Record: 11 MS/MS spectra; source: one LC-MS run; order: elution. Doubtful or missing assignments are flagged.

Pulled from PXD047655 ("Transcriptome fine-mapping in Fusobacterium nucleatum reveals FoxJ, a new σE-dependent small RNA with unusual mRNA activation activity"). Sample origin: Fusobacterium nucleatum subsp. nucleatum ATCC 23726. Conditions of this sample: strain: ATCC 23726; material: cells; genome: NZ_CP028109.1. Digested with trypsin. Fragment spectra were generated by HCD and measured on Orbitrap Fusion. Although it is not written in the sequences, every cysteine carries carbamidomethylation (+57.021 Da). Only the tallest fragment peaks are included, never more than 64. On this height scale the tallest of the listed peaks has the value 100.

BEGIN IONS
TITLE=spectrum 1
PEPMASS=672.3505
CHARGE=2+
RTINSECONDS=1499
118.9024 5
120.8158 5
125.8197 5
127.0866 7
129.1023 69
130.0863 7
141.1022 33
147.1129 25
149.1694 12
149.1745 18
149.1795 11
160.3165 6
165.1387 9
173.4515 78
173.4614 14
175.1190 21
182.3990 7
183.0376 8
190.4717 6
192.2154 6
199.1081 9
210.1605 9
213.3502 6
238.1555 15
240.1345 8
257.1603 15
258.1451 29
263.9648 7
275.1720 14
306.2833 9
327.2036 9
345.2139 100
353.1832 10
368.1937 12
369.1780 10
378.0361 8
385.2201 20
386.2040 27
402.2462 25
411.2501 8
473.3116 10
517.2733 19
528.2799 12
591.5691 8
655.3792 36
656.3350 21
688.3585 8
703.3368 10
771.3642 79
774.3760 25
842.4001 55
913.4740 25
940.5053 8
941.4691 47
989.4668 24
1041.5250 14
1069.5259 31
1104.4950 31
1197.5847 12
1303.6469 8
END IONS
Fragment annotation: -
Best hit: not identified
Precursor neutral mass: 1342.686 Da

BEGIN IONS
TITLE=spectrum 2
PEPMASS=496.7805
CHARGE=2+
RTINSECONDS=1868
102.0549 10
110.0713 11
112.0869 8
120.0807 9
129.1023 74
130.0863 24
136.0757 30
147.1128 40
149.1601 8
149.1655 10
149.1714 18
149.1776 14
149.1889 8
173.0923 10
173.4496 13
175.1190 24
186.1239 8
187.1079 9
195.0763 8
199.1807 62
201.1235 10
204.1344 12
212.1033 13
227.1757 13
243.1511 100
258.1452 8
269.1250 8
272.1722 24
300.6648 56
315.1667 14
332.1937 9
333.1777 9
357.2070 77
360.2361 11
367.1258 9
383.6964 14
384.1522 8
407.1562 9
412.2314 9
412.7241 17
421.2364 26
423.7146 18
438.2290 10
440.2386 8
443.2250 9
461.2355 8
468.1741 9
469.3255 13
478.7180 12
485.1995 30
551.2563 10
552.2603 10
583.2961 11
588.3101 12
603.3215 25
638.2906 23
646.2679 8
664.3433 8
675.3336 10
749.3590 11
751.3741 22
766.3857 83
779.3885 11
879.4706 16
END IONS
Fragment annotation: 102.0549 [immonium E]; 112.0869 [immonium R-NH3]; 129.1023 [y1-H2O]; 130.0863 [y1-NH3]; 136.0757 [immonium Y]; 147.1128 [y1]; 199.1807 [a2]; 227.1757 [b2]; 360.2361 [y3]; 383.6964 [y6²⁺]; 407.1562 [YNE internal]; 440.2386 [y7²⁺]; 603.3215 [y5]; 749.3590 [y6-NH3]; 766.3857 [y6]; 879.4706 [y7]
Best hit: IIYNEGRK (prob. 0.80)
Precursor neutral mass: 991.546 Da

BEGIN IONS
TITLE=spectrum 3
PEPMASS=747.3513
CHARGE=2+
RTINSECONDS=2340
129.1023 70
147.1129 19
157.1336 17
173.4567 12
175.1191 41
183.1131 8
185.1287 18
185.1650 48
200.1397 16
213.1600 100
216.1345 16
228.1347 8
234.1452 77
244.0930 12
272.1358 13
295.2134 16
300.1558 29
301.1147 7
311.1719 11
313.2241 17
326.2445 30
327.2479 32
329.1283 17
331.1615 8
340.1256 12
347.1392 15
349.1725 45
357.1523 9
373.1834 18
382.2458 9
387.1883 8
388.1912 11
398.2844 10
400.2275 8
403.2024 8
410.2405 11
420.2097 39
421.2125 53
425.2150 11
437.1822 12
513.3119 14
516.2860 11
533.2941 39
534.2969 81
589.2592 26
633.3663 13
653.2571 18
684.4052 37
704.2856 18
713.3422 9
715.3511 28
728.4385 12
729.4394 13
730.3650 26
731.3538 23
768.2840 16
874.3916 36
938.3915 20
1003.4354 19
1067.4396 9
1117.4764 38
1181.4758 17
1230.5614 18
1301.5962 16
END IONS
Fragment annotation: 175.1191 [y1]; 183.1131 [b2-NH3]; 200.1397 [b2]; 272.1358 [y2-H2O]; 295.2134 [b3-H2O]; 313.2241 [b3]; 373.1834 [y3-CH4SO]; 410.2405 [b4-NH3]; 437.1822 [y3]; 589.2592 [y5-CH4SO]; 653.2571 [y5]; 704.2856 [y6-CH4SO]; 715.3511 [precursor-CH4SO²⁺]; 768.2840 [y6]; 874.3916 [y8-CH4SO]; 938.3915 [y8]; 1003.4354 [y9-CH4SO]; 1067.4396 [y9]; 1117.4764 [y10-CH4SO]; 1181.4758 [y10]; 1230.5614 [y11-CH4SO]; 1301.5962 [y12-CH4SO]
Best hit: KAINEGIDTDM[+15.9949]DR (prob. 0.90)
Calculated mass: 1492.6828 Da; Backbone bonds with an ion: 8 of 12; Precursor neutral mass: 1492.688 Da

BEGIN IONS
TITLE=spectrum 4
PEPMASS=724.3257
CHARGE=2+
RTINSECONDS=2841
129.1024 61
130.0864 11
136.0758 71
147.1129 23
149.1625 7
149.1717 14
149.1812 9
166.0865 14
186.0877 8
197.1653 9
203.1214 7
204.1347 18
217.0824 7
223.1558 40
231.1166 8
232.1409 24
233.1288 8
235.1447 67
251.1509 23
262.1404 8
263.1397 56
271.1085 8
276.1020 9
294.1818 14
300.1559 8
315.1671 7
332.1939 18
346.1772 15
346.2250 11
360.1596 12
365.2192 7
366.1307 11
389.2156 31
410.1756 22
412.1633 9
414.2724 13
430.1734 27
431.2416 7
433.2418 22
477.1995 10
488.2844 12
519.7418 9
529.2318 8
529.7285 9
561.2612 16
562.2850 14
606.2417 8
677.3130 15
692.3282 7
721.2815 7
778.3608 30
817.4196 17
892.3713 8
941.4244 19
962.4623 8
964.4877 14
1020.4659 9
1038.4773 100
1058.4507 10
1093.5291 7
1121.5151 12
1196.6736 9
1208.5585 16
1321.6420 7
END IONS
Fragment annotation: 129.1024 [y1-H2O]; 130.0864 [y1-NH3]; 136.0758 [immonium Y]; 147.1129 [y1]; 186.0877 [GQ internal]; 217.0824 [TD internal]; 235.1447 [a2]; 263.1397 [b2]; 315.1671 [y3-NH3]; 332.1939 [y3]; 346.1772 [b3-CH4SO]; 410.1756 [b3]; 433.2418 [y4]; 477.1995 [PYTD internal]; 519.7418 [y9²⁺]; 562.2850 [y5]; 606.2417 [PYTDE internal]; 677.3130 [y6]; 692.3282 [precursor-CH4SO²⁺]; 778.3608 [y7]; 941.4244 [y8]; 1020.4659 [y9-H2O]; 1038.4773 [y9]; 1121.5151 [y10-CH4SO]
Best hit: YVM[+15.9949]PYTDETGQK (prob. 0.99)
Calculated mass: 1446.6337 Da; Backbone bonds with an ion: 9 of 11; Precursor neutral mass: 1446.637 Da

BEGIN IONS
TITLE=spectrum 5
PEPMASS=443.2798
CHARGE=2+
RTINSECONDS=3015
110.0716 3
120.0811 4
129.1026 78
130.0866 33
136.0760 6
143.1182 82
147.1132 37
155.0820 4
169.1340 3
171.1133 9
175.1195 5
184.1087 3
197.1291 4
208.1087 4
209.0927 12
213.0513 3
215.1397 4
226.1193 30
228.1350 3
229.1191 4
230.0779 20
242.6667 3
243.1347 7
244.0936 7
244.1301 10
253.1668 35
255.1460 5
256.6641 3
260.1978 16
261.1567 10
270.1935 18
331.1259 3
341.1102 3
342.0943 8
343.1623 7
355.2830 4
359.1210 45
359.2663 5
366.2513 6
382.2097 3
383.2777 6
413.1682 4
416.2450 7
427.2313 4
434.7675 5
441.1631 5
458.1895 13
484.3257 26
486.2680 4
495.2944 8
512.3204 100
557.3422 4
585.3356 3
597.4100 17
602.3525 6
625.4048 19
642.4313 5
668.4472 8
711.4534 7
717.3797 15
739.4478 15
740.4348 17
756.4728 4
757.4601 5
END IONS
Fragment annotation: 129.1026 [y1-H2O]; 130.0866 [y1-NH3]; 147.1132 [y1]; 244.1301 [y2-NH3]; 253.1668 [b2-NH3]; 256.6641 [b4²⁺]; 261.1567 [y2]; 270.1935 [b2]; 355.2830 [a3]; 366.2513 [b3-NH3]; 383.2777 [b3]; 434.7675 [precursor-NH3²⁺]; 484.3257 [a4]; 495.2944 [b4-NH3]; 512.3204 [b4]; 597.4100 [a5]; 625.4048 [b5]; 711.4534 [a6]; 739.4478 [b6]
Best hit: IRIEINK (prob. 0.70)
Precursor neutral mass: 884.545 Da

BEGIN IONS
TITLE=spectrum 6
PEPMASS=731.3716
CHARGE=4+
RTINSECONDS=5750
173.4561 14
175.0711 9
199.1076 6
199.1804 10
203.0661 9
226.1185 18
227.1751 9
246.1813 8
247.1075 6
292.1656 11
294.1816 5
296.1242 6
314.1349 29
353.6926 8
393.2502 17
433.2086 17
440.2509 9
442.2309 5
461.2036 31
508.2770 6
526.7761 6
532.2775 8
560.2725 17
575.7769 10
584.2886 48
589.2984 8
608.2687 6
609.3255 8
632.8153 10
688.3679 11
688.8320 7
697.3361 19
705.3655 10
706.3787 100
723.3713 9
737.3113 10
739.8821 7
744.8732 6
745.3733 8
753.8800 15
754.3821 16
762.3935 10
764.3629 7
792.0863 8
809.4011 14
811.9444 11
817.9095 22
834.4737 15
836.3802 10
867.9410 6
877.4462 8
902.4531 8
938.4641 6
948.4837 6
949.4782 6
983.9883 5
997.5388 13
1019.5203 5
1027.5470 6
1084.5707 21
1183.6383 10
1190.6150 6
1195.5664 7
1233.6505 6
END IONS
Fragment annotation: -
Best hit: unknown
Precursor neutral mass: 2921.457 Da

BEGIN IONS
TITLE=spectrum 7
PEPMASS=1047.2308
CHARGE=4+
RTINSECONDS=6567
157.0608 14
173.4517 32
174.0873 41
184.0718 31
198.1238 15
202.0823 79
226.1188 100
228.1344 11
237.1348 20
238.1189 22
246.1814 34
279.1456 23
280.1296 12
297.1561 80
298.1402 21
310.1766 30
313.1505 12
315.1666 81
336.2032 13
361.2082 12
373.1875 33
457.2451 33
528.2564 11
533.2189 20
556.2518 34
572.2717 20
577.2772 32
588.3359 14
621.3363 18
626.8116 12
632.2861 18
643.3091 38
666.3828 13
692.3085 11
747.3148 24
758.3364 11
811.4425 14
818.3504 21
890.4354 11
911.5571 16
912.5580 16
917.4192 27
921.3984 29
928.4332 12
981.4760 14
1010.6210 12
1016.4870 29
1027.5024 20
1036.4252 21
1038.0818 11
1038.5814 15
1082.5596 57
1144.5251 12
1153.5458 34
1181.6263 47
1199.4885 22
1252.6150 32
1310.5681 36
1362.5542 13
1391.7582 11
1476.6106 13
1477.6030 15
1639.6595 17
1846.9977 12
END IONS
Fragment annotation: 174.0873 [a2]; 184.0718 [b2-H2O]; 198.1238 [PQ-CO internal]; 202.0823 [b2]; 226.1188 [PQ internal]; 237.1348 [VH internal]; 297.1561 [b3-H2O]; 298.1402 [b3-NH3]; 310.1766 [y2]; 313.1505 [y5-H2O²⁺]; 315.1666 [b3]; 336.2032 [VVH internal]; 373.1875 [PQF internal]; 457.2451 [y3]; 533.2189 [PQFC internal]; 556.2518 [PYGTH internal]; 572.2717 [y4]; 632.2861 [PQFCV internal]; 643.3091 [y5]; 747.3148 [PQFCVD internal]; 758.3364 [y6]; 921.3984 [y7]; 928.4332 [b8-H2O]; 1036.4252 [y8]; 1153.5458 [b21²⁺]; 1199.4885 [y9]; 1310.5681 [y21²⁺]; 1362.5542 [y10]; 1639.6595 [y12]
Best hit: NSIPQFCVDAVVHVPYGTHPSQLYNYYDYDADFYK (prob. 0.90)
Calculated mass: 4184.8891 Da; Backbone bonds with an ion: 14 of 34; Precursor neutral mass: 4184.894 Da
Looks chimeric with: NIANRIEGVDVPLLNLDVK (2+, m/z 1046.59): 228.1344 [b2]; 246.1814 [y2]; 361.2082 [y3]; 588.3359 [y5]; 811.4425 [b7]; 911.5571 [y8]; 1010.6210 [y9]; 1082.5596 [b10]; 1181.6263 [b11]; 1391.7582 [b13]; 1846.9977 [b17]

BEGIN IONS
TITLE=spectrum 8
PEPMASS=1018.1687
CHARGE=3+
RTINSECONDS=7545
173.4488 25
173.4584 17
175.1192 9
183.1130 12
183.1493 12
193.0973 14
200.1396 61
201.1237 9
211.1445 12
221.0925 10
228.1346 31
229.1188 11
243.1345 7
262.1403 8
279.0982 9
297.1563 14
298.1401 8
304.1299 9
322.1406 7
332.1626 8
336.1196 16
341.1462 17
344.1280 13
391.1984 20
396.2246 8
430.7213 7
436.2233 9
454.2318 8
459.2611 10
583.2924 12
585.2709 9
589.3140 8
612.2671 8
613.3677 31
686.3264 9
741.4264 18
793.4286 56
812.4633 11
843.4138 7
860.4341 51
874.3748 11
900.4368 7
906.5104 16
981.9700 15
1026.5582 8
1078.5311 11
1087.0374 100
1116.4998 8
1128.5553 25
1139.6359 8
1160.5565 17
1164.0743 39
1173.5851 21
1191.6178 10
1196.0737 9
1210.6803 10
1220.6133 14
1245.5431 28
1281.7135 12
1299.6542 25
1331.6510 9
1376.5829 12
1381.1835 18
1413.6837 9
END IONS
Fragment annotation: 175.1192 [y1]; 200.1396 [a2]; 228.1346 [b2]; 304.1299 [YGT-H2O internal]; 322.1406 [YGT internal]; 332.1626 [LAM[+15.9949] internal]; 391.1984 [b3]; 430.7213 [y8²⁺]; 843.4138 [y8-NH3]; 860.4341 [y8]; 900.4368 [y16²⁺]; 981.9700 [y17²⁺]; 1026.5582 [b10-CH4SO]; 1078.5311 [y19-NH3²⁺]; 1087.0374 [y19²⁺]; 1128.5553 [y20-CH4SO²⁺]; 1160.5565 [y20²⁺]; 1164.0743 [y21-CH4SO²⁺]; 1196.0737 [y21²⁺]; 1299.6542 [y24-CH4SO²⁺]; 1331.6510 [y24²⁺]
Best hit: NLYGTLAM[+15.9949]PIYQTSTFIFDSAEQGGRR (prob. 0.90)
Calculated mass: 3051.4760 Da; Backbone bonds with an ion: 9 of 26; Precursor neutral mass: 3051.484 Da

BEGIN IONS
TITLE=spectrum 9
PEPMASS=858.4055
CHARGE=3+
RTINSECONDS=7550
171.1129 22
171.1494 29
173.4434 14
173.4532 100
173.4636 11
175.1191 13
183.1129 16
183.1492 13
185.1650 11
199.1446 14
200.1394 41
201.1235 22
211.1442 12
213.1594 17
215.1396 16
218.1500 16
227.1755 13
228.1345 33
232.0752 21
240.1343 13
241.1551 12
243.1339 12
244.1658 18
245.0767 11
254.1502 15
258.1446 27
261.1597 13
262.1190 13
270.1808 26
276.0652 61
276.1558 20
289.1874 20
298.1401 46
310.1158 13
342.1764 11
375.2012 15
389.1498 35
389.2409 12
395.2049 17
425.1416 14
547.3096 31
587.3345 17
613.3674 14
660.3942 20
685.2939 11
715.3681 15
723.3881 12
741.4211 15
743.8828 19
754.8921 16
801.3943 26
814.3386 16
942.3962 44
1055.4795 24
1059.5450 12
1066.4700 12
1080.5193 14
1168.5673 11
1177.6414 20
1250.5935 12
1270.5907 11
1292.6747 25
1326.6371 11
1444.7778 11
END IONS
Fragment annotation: -
Best hit: no reliable match
Precursor neutral mass: 2572.195 Da

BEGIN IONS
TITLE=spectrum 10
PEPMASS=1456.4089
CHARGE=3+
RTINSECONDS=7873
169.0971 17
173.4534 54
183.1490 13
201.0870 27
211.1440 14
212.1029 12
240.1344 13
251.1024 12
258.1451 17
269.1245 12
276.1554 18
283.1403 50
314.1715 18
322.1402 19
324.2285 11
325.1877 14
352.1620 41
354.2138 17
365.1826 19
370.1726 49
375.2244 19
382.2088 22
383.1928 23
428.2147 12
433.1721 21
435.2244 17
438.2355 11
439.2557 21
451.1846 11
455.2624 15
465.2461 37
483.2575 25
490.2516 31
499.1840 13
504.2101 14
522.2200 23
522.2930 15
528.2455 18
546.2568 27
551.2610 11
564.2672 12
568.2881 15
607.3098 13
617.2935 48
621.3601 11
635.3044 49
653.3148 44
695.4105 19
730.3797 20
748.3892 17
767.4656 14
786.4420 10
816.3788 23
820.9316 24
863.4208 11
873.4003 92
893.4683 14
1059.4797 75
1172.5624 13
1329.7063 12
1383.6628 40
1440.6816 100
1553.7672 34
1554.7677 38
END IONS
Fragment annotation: 169.0971 [PA internal]; 183.1490 [PI-CO internal]; 201.0870 [b2]; 211.1440 [PI internal]; 212.1029 [PN internal]; 251.1024 [SY internal]; 258.1451 [y2-H2O]; 269.1245 [GPN internal]; 276.1554 [y2]; 283.1403 [PAN internal]; 314.1715 [b3]; 322.1402 [SYA internal]; 324.2285 [PII internal]; 325.1877 [PNI internal]; 354.2138 [QKP internal]; 370.1726 [PANS internal]; 375.2244 [y3]; 382.2088 [IGPN internal]; 383.1928 [b4-H2O]; 428.2147 [AIDQ internal]; 435.2244 [AISY internal]; 439.2557 [PIID internal]; 483.2575 [PANSI internal]; 490.2516 [y4]; 499.1840 [GYYD internal]; 546.2568 [b5-H2O]; 564.2672 [b5]; 568.2881 [PNIWG internal]; 607.3098 [a6]; 617.2935 [b6-H2O]; 635.3044 [b6]; 653.3148 [y5]; 730.3797 [b7-H2O]; 748.3892 [b7]; 816.3788 [y6]; 820.9316 [b15-H2O²⁺]; 863.4208 [b8]; 873.4003 [y7]; 1059.4797 [y8]; 1172.5624 [y9]; 1329.7063 [b12]; 1383.6628 [y11]; 1440.6816 [y12]; 1553.7672 [y13]; 1554.7677 [y13 isotope]
Best hit: EAISYAIDQKPIIDTVFLGAGEPANSIIGPNIWGYYDVEK (prob. 0.90)
Calculated mass: 4366.2049 Da; Backbone bonds with an ion: 18 of 39; Precursor neutral mass: 4366.205 Da

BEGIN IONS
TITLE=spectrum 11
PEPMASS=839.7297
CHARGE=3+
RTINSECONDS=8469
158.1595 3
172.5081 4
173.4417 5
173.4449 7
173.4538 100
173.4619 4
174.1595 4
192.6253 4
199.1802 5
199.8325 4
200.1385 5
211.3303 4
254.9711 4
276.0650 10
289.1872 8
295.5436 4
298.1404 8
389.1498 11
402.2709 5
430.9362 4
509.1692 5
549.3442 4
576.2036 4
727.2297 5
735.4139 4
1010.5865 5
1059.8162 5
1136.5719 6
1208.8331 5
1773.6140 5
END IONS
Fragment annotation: -
Best hit: no peptide assigned
Precursor neutral mass: 2516.167 Da